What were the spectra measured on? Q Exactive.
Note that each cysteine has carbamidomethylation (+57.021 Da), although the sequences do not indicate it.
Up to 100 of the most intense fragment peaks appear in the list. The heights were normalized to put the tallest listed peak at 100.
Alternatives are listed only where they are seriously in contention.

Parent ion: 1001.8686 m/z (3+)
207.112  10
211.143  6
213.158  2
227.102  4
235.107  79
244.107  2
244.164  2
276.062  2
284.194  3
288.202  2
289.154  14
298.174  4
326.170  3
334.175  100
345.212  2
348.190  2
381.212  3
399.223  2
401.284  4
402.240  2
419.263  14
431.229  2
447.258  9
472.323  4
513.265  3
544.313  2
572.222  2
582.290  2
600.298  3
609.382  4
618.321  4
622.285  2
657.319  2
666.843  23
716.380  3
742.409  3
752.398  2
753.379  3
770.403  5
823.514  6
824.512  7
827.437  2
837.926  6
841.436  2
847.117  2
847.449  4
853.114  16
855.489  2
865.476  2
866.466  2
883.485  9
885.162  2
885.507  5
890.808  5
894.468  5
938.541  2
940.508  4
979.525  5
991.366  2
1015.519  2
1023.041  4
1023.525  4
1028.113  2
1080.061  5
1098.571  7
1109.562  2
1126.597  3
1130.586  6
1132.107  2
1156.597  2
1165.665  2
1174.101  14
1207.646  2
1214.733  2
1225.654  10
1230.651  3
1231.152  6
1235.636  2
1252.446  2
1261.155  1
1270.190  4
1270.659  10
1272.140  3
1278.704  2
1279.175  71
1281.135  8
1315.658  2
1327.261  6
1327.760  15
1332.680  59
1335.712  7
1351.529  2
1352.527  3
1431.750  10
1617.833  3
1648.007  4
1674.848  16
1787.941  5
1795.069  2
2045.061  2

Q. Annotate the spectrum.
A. {"207.11": "a2+", "211.14": "IP internal", "213.16": "VI internal", "235.11": "b2+", "244.11": "GW internal", "276.06": "CD internal", "284.19": "AVI internal", "288.20": "y2+", "298.17": "PLS internal", "334.18": "b3+", "399.22": "PLST internal", "401.28": "y3+", "419.26": "a4+", "447.26": "b4+", "472.32": "y4+", "513.27": "PLSTN internal", "544.31": "b5+", "600.30": "PLSTNS internal", "609.38": "y5+", "618.32": "y10++", "666.84": "y11++", "716.38": "y12++", "823.51": "y7+", "837.93": "y14++", "890.81": "y24+++", "894.47": "y15++", "938.54": "y8+", "979.53": "y17++", "1023.04": "y18++", "1080.06": "y19++", "1098.57": "y9+", "1130.59": "y20++", "1174.10": "y21++", "1230.65": "y22++", "1231.15": "y22++ isotope", "1235.64": "y10+", "1270.66": "y23-NH3++", "1279.18": "y23++", "1315.66": "y11-NH3+", "1332.68": "y11+", "1335.71": "y24++", "1431.75": "y12+", "1617.83": "y13+", "1674.85": "y14+", "1787.94": "y15+", "2045.06": "y18+"}

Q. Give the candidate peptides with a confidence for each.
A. {"YAVIPLSTNSGLIGWVPHCDTLHALIR": "99%"}